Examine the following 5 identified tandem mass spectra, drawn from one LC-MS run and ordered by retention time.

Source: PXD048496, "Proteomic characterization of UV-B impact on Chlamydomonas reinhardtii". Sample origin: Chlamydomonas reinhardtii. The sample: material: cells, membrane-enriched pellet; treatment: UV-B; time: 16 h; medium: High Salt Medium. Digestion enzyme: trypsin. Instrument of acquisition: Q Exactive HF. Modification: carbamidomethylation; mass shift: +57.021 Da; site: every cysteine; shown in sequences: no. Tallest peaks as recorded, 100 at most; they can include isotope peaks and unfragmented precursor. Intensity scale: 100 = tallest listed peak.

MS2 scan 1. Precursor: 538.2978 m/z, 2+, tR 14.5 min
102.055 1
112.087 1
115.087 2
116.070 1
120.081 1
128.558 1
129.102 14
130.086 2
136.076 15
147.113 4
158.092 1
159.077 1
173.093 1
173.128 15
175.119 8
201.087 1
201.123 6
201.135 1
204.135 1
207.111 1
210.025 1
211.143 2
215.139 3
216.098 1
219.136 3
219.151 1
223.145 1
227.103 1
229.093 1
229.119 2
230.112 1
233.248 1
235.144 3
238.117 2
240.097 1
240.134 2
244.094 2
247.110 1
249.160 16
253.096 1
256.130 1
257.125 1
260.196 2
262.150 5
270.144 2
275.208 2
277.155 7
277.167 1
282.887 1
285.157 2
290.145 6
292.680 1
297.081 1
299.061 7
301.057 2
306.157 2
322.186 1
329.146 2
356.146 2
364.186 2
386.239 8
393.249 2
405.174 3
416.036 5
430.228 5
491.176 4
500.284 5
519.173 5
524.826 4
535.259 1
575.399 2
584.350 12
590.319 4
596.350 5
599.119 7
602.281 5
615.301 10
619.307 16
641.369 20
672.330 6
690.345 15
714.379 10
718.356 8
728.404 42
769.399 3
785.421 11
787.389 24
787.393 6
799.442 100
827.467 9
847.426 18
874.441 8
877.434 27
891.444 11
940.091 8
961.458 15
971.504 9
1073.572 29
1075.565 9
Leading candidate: YLASGPAAVAR (highly likely, 95%)
Assigned peaks:
  112.087 immonium R-NH3
  136.076 immonium Y
  158.092 y1-NH3
  175.119 y1
  216.098 ASG internal
  240.134 PAA internal
  249.160 a2
  277.155 b2
  292.680 y6 2+
  584.350 y6
  641.369 y7
  728.404 y8
  799.442 y9

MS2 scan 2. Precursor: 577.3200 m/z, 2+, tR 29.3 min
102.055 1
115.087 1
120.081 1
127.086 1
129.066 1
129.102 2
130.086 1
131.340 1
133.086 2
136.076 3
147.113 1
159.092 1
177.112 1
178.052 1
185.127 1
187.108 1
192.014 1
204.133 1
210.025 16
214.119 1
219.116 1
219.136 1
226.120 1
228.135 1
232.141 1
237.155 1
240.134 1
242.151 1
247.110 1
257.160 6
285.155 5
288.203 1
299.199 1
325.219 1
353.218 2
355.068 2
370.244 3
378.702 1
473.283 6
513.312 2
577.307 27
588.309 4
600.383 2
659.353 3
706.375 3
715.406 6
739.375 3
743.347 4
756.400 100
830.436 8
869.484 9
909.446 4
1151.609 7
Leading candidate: GGGLLPADIQGR (highly likely, 90%)
Assigned peaks:
  228.135 GGL internal
  232.141 y2
  242.151 IQ internal
  257.160 a4
  285.155 b4
  378.702 y7 2+
  473.283 y4
  588.309 y5
  659.353 y6
  739.375 y7-NH3
  756.400 y7
  869.484 y8

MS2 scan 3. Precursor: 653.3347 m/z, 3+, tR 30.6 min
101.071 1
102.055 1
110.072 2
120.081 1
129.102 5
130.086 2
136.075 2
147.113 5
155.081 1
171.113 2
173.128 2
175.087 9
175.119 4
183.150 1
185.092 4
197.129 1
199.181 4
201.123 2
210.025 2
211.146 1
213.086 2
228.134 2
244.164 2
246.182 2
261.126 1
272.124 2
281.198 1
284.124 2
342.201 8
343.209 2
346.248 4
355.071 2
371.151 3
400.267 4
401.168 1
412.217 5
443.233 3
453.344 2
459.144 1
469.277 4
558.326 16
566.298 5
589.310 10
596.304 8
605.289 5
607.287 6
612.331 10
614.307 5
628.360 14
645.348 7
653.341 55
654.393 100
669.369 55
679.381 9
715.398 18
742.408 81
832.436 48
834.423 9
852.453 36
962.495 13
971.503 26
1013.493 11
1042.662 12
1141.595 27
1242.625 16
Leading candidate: VGADLM(ox)LTGLNDPSPDAKK (highly likely, 90%)
Assigned peaks:
  129.102 a2
  130.086 y1-NH3
  147.113 y1
  228.134 b3
  284.124 PDA internal
  346.248 y3
  412.217 PDAK internal
  558.326 y5
  596.304 PSPDAK internal
  645.348 y6
  669.369 y13-H2O 2+
  742.408 y7
  1141.595 y11
  1242.625 y12
Further peaks fit a co-eluting peptide: LIDLHSPADVVK (2+, m/z 653.87): y2 246.182, b3 342.201, b6 679.381, y7 715.398, y8 852.453, b9 962.495

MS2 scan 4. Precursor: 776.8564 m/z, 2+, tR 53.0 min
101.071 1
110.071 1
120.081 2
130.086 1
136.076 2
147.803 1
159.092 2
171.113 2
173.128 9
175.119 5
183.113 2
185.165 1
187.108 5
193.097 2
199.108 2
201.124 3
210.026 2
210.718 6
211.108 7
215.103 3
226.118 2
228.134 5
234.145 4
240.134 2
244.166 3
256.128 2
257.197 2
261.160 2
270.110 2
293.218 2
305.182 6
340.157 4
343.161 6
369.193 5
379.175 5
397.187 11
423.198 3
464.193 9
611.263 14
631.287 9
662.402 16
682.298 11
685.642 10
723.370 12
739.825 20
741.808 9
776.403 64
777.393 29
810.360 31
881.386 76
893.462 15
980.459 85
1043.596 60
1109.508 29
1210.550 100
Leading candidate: DVQTEVAQAFCER (almost certain, 99%)
Assigned peaks:
  101.071 immonium Q
  120.081 immonium F
  171.113 VA internal
  175.119 y1
  187.108 a2
  215.103 b2
  228.134 VQ internal
  343.161 b3
  464.193 y3
  611.263 y4
  682.298 y5
  810.360 y6
  881.386 y7
  980.459 y8
  1109.508 y9
  1210.550 y10

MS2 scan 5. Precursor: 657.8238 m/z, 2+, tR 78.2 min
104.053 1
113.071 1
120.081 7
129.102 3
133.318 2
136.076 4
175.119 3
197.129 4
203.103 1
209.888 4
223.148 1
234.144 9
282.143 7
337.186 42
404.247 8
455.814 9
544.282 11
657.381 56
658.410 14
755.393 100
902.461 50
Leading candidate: (pyro)-QIGMFSYTGLSK (highly likely, 90%)
Assigned peaks:
  104.053 immonium M
  120.081 immonium F
  129.102 y1-H2O
  136.076 immonium Y
  197.129 a2
  234.144 y2
  282.143 b3
  404.247 y4
  755.393 y7
  902.461 y8